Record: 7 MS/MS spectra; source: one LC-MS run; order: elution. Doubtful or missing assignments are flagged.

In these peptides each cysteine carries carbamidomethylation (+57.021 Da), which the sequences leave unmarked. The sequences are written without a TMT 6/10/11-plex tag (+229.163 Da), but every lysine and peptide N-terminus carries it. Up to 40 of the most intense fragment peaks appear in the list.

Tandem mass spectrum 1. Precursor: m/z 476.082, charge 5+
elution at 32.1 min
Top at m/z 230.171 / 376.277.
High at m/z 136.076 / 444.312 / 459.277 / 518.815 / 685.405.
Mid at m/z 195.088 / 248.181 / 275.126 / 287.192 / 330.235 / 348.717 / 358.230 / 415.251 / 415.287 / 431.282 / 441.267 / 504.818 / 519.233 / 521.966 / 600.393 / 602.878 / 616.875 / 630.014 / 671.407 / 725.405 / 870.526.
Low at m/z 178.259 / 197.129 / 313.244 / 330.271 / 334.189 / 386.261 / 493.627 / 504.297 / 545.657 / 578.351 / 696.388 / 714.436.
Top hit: GATYGKPVHHGVNQ(-17.03)LK - 50%; GATYGKPVHHGVN(-17.03)QLK - 25%; something else - 25%
Marked peaks (first sequence): 376.277: y1 +K | 600.393: y3 +Q(-17.03)L | 714.436: y4 +N | 870.526: y6 +GV | 504.297: y7++ +H | 287.192: b1 +G | 358.230: b2 +A | 459.277: b3 +T | 518.815: b6++ +YGK | 616.875: b8++ +PV | 685.405: b9++ +H | 521.966: b11+++ +HG | 630.014: b14+++ +VNQ(-17.03) | 441.267: b3-H2O | 330.235: a2 | 431.282: a3 | 195.088: internal-HG | 197.129: internal-PV | 275.126: internal-HH | 334.189: internal-PVH | 415.287: internal-GK | 578.351: internal-YGK | 136.076: immonium Y | 230.171: cleaved tag

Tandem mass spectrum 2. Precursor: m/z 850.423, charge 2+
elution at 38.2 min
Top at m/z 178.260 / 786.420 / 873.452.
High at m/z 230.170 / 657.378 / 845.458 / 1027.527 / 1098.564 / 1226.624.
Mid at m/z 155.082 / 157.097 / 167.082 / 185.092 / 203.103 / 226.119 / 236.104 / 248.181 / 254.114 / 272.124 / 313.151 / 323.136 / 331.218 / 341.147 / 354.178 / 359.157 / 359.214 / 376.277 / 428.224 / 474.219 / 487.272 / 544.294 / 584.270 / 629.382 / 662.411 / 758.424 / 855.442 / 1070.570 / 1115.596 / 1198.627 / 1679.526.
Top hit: EQGLESPGAQPSSSP - 99%
PTMs: only the fixed ones
Calculated mass: 1698.8263 Da
Protein match: Alpha-taxilin (Txlna, G3H949)
Protein positions: 513-527
Marked peaks: 203.103: y2 +SP | 474.219: y5 +PSS | 359.214: b1 +E | 487.272: b2 +Q | 544.294: b3 +G | 657.378: b4 +L | 786.420: b5 +E | 873.452: b6 +S | 1027.527: b8 +PG | 1098.564: b9 +A | 1226.624: b10 +Q | 185.092: y2-H2O | 272.124: y3-H2O | 359.157: y4-H2O | 584.270: y6-H2O | 855.442: b6-H2O | 331.218: a1 | 629.382: a4 | 758.424: a5 | 845.458: a6 | 1070.570: a9 | 1198.627: a10 | 155.082: internal-PG | 226.119: internal-QP | 313.151: internal-QPS | 354.178: internal-PGAQ | 230.170: cleaved tag

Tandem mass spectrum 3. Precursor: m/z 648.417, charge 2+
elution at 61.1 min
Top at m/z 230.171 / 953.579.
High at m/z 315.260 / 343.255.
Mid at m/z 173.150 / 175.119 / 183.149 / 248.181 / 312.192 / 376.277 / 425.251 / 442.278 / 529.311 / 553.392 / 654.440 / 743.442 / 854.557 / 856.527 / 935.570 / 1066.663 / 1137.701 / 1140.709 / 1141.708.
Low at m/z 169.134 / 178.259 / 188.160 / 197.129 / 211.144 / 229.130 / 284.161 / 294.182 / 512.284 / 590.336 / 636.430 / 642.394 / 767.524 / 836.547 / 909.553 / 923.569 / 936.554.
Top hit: LPLTISPVAR - 99%
PTMs: only the fixed ones
Calculated mass: 1294.8176 Da
Protein match: Tubulin tyrosine ligase-like family, member 12 (Ttll12, G3HXU0)
Protein positions: 301-310
Marked peaks: 175.119: y1 +R | 442.278: y4 +PVA | 529.311: y5 +S | 642.394: y6 +I | 743.442: y7 +T | 856.527: y8 +L | 953.579: y9 +P | 343.255: b1 +L | 553.392: b3 +PL | 654.440: b4 +T | 767.524: b5 +I | 854.557: b6 +S | 229.130: y2-NH3 | 425.251: y4-NH3 | 512.284: y5-NH3 | 935.570: y9-H2O | 936.554: y9-NH3 | 636.430: b4-H2O | 836.547: b6-H2O | 315.260: a1 | 169.134: internal-PV-CO | 183.149: internal-PL-CO | 197.129: internal-PV | 211.144: internal-PL | 284.161: internal-SPV | 294.182: internal-PLT-H2O | 312.192: internal-PLT | 230.171: cleaved tag

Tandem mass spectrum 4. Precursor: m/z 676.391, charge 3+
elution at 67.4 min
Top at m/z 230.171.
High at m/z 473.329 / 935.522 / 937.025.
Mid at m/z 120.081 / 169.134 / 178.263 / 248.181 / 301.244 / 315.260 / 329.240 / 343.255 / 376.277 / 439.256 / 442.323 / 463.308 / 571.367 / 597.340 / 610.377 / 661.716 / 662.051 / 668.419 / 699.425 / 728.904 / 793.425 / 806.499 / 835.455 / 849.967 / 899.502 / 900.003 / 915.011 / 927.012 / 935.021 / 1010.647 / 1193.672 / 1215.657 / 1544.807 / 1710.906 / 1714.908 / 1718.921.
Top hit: no reliable match

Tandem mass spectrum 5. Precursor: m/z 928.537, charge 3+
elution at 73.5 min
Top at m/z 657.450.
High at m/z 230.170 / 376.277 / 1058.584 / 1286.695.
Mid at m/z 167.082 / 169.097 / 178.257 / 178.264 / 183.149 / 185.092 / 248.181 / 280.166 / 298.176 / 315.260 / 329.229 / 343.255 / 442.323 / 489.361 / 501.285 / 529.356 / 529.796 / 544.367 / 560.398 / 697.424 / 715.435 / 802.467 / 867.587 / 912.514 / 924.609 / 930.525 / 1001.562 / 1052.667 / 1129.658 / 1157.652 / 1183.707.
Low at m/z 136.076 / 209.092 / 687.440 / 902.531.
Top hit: IVSWSQAGVEP(+15.99)SIMGAGPIPAIK with an M+1 precursor - 60%; IVSWSQAGVEPSIM(+15.99)GAGPIPAIK with an M+1 precursor - 30%
Protein match: Acetyl-CoA acetyltransferase, cytosolic (LOC100760000, G3HGP4)
Protein positions: 280-302
Marked peaks (first sequence): 376.277: y1 +K | 489.361: y2 +I | 560.398: y3 +A | 657.450: y4 +P | 329.229: y4++ | 867.587: y6 +PI | 924.609: y7 +G | 1052.667: y9 +GA | 1183.707: y10 +M | 343.255: b1 +I | 442.323: b2 +V | 529.356: b3 +S | 715.435: b4 +W | 802.467: b5 +S | 930.525: b6 +Q | 1001.562: b7 +A | 1058.584: b8 +G | 1157.652: b9 +V | 1286.695: b10 +E | 697.424: b4-H2O | 912.514: b6-H2O | 315.260: a1 | 687.440: a4 | 902.531: a6 | 1129.658: a9 | 169.097: internal-PA | 230.170: cleaved tag

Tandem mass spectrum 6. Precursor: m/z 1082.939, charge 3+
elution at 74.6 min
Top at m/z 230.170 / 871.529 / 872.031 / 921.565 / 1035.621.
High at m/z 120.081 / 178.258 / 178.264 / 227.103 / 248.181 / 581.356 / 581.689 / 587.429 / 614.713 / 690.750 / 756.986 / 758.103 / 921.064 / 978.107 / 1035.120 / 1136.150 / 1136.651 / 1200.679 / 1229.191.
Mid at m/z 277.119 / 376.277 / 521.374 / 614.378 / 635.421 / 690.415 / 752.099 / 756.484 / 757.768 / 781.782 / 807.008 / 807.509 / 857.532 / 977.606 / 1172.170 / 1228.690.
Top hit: KPKPMLETEVLDSDAGGLATIFEP with an M+1 precursor - 90%
PTMs: only the fixed ones
Calculated mass: 3244.7874 Da
Marked peaks: 587.429: b1 +K | 521.374: b3++ +PK | 635.421: b5++ +PM | 756.484: b7++ +LE | 807.008: b8++ +T | 871.529: b9++ +E | 921.064: b10++ +V | 977.606: b11++ +L | 1035.120: b12++ +D | 1136.150: b14++ +SD | 1228.690: b17++ +AGG | 227.103: y2-H2O | 120.081: immonium F | 230.170: cleaved tag | 756.986: b7++ iso1 | 807.509: b8++ iso1 | 872.031: b9++ iso1 | 921.565: b10++ iso1 | 978.107: b11++ iso1 | 1035.621: b12++ iso1 | 1136.651: b14++ iso1 | 1229.191: b17++ iso1

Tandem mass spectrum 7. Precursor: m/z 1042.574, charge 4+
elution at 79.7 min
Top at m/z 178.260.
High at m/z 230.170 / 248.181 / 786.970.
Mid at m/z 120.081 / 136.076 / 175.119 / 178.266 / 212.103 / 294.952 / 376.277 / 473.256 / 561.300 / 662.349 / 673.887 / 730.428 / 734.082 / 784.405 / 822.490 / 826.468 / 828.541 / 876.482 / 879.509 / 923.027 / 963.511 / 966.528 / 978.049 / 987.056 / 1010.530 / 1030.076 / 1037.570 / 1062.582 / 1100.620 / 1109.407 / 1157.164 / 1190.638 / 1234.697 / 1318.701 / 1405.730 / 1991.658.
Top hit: NEPVDRPPVLLIANSQNILATYLSGAQVSTITPTSTR with an M+1 precursor - 99%
PTMs: only the fixed ones
Calculated mass: 4165.2586 Da
Marked peaks: 175.119: y1 +R | 561.300: y5 | 662.349: y6 +T | 876.482: y8 +TI | 963.511: y9 +S | 1062.582: y10 +V | 1190.638: y11 +Q | 1318.701: y13 +GA | 1405.730: y14 +S | 473.256: b2 +NE | 784.405: b5 +PVD | 673.887: b10++ | 730.428: b11++ +L | 786.970: b12++ +I | 822.490: b13++ +A | 879.509: b14++ +N | 923.027: b15++ +S | 987.056: b16++ +Q | 1100.620: b18++ +NI | 1157.164: b19++ +L | 978.049: b16-H2O++ | 1234.697: b21-NH3++ | 136.076: immonium Y | 230.170: cleaved tag

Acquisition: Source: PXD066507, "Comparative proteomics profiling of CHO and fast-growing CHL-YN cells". Organism(s): Cricetulus griseus. RIPA lysis, DTT/iodoacetamide, SP3 cleanup, on-bead trypsin digestion, TMT10plex labelling, pooling, basic reversed-phase fractionation into 24 fractions; nanoLC C18 90 min gradient, Orbitrap Fusion Lumos, data-dependent top-15 HCD MS2. Recorded for this sample: tmt channels: CHO-K1-IgG cells, CHL-YN-IgG cells, lung tissue (triplicates); fraction: 24. The digesting enzyme was trypsin. Setup: Orbitrap Fusion Lumos, HCD.